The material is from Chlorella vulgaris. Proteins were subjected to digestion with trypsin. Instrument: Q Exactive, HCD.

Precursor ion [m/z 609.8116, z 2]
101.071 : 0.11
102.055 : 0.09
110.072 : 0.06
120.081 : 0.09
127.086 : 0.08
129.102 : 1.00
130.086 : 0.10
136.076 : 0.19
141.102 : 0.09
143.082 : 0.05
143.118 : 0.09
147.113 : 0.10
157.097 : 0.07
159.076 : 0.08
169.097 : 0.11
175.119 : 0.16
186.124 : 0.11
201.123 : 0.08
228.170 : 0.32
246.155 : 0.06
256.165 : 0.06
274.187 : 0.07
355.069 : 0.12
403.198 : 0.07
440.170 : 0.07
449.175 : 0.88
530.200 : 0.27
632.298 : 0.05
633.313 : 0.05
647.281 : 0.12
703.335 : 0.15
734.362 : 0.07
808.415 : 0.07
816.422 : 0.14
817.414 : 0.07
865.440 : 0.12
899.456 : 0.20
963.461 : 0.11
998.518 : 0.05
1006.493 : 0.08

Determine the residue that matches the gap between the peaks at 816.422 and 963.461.
With a residue mass of 147.035, methionine (M) with oxidation matches the gap of 147.039.

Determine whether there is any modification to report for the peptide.
Yes, as follows: carbamidomethylation on the N-terminus and oxidation on M3.

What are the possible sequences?
(cam)-VVM(ox)LAQEEAR - 85%

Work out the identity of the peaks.
129.102 a1 | 228.170 a2 | 899.456 y8-CH4SO | 175.119 y1 | 703.335 y6 | 816.422 y7 | 963.461 y8 | 101.071 imm. Q | 102.055 imm. E | 403.198 b3 | 157.097 b1 | 256.165 b2 | 246.155 y2 | 632.298 y5

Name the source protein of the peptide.
Uncharacterized protein (D9Q98_010421, A0A9D4YYZ8), residues 88 to 97.

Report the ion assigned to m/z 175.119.
You are looking at y1 at m/z 175.119, which corresponds to the last residue (R), charge 1+.